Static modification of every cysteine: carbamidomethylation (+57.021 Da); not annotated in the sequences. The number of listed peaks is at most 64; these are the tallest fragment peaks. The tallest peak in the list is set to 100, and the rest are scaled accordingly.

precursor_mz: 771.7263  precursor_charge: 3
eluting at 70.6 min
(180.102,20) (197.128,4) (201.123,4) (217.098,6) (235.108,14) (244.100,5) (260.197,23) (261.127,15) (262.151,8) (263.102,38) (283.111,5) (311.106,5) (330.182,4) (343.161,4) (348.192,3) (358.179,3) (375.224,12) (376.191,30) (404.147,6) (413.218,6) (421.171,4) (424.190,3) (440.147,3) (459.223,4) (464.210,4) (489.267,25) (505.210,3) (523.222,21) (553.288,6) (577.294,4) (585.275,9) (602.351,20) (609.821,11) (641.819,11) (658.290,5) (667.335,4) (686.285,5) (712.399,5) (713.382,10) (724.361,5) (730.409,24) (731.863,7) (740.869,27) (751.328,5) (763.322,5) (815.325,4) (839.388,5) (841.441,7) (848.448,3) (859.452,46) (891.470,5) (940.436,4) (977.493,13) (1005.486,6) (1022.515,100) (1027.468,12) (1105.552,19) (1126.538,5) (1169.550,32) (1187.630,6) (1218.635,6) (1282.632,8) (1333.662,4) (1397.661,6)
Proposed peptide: unassigned
Precursor neutral mass: 2312.157 Da

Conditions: Taxon: Ectocarpus siliculosus. Proteins were subjected to digestion with trypsin. Instrument: Q Exactive HF-X; fragmentation: HCD.